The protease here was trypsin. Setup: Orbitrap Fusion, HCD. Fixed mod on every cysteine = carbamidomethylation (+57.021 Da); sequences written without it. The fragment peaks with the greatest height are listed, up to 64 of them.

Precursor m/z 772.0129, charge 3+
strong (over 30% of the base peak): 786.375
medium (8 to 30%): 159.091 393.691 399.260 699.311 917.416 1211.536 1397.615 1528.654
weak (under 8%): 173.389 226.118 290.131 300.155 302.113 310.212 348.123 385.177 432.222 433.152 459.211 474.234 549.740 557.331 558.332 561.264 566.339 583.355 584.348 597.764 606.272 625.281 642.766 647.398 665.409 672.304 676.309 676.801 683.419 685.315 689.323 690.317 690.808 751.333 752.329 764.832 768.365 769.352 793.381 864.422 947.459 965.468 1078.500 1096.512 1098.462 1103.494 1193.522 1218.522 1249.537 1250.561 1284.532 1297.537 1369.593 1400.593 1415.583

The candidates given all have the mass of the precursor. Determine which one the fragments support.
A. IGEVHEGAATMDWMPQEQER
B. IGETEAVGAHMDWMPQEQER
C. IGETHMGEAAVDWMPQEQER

A, namely IGEVHEGAATMDWMPQEQER.

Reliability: near certain
Annotated peaks: Imm-W (159.091); int(PQ) (226.118); b(3) (300.155); int(DW) (302.113); int(TMD) (348.123); y(6)-NH3++ (385.177); y(6)++ (393.691); y(3) (432.222); int(MDW) (433.152); y(7)++ (459.211); b(10)-H2O++ (474.234); y(4) (561.264); b(12)++ (606.272); y(5) (689.323); b(13)++ (699.311); y(12)-H2O++ (752.329); b(14)++ (764.832); y(6)-H2O (768.365); y(6)-NH3 (769.352); y(6) (786.375); b(8) (793.381); b(9) (864.422); y(7) (917.416); b(10)-H2O (947.459); b(10) (965.468); b(11)-H2O (1078.500); b(11) (1096.512); y(8) (1103.494); b(12)-H2O (1193.522); b(12) (1211.536); y(9) (1218.522); b(13) (1397.615); b(14) (1528.654)